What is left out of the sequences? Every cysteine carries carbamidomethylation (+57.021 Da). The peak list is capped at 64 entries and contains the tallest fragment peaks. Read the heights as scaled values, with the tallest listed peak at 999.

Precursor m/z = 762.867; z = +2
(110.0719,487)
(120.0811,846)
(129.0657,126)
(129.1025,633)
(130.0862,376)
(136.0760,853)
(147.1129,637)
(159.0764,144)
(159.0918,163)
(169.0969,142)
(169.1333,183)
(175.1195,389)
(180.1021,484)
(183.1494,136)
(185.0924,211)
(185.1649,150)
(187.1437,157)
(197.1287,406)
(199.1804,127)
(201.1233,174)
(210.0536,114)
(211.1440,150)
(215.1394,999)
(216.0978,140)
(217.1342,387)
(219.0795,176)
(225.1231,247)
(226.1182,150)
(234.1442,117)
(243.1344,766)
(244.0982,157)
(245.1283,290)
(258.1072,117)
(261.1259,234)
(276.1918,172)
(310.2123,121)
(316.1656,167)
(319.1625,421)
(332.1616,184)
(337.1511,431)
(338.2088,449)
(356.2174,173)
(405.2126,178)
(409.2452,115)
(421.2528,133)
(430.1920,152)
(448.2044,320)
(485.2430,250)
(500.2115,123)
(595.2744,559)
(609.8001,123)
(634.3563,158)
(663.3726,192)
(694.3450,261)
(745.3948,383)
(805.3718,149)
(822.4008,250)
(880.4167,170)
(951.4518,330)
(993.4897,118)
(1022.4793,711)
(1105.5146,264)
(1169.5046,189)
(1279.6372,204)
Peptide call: ELLM[Oxidation]AEQVFEGDK
Confidence in the match: firm
Modified residues: oxidation on M4
Molecular formula: C66H105N15O24S
Monoisotopic mass: 1523.7178 Da
Explained intensity: 53%
Protein's organism: Caenorhabditis elegans
Precursor neutral mass: 1523.719 Da
Ions assigned:
* 120.0811 = F immonium
* 129.1025 = y1-H2O
* 130.0862 = y1-NH3
* 147.1129 = y1
* 215.1394 = a2
* 219.0795 = internal-M[Oxidation]A
* 225.1231 = b2-H2O
* 243.1344 = b2
* 258.1072 = internal-EQ
* 261.1259 = internal-LM[Oxidation]
* 319.1625 = y3
* 332.1616 = internal-LM[Oxidation]A
* 338.2088 = b3-H2O
* 356.2174 = b3
* 430.1920 = y4-H2O
* 448.2044 = y4
* 485.2430 = b4-H2O
* 595.2744 = y5
* 694.3450 = y6
* 805.3718 = y7-NH3
* 822.4008 = y7
* 951.4518 = y8
* 1022.4793 = y9
* 1105.5146 = y10-CH4SO
* 1169.5046 = y10

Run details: The study covers Caenorhabditis elegans and Homo sapiens. The peptides result from digestion with trypsin. For these measurements the instrument was Q Exactive HF and fragmentation was done by HCD.